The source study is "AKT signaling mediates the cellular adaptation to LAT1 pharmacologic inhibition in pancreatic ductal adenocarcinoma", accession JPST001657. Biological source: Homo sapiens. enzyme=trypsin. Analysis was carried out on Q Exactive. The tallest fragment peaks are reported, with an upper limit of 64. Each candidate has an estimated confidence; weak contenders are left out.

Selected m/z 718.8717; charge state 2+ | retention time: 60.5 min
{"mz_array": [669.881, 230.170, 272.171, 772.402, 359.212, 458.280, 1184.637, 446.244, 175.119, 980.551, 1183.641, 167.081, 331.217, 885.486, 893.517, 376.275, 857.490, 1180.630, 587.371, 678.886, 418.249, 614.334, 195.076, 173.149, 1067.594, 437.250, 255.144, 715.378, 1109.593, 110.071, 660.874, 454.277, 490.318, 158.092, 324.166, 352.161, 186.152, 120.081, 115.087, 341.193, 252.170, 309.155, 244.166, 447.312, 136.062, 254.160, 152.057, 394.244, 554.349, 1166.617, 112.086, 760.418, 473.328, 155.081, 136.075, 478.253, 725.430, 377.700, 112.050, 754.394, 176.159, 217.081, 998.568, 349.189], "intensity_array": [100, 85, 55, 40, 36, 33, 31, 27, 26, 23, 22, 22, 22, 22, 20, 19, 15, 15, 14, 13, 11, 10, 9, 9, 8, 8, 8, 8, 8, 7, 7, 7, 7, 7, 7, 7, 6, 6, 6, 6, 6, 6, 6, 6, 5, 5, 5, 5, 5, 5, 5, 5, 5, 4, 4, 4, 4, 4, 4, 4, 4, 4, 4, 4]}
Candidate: (tmt)-ESPATGILS(ph)PR [99%]
Formula: C56[13C]4H103N15[15N]O22P
Error: +0.9 ppm
Matched intensity: 63%
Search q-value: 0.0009
Protein: E3 SUMO-protein ligase RanBP2 (RANBP2, P49792)
Location: 947-957
Measured neutral mass: 1435.729 Da
Order taken from the database: P3-A4
What each peak is:
112.086	immonium R-NH3
158.092	y1-NH3
175.119	y1
230.170	cleaved tag
254.160	y2-H2O
255.144	y2-NH3
272.171	y2
324.166	y5-H2O(2+)
331.217	a1
341.193	y3-H3PO4
359.212	b1
418.249	a2
446.244	b2
454.277	y4-H3PO4
614.334	b4
669.881	p-H3PO4(2+)
715.378	b5
725.430	y7-H3PO4
754.394	b6-H2O
772.402	b6
857.490	a7
885.486	b7
893.517	y9-H3PO4
980.551	b8-H2O
998.568	b8
1067.594	b9-H3PO4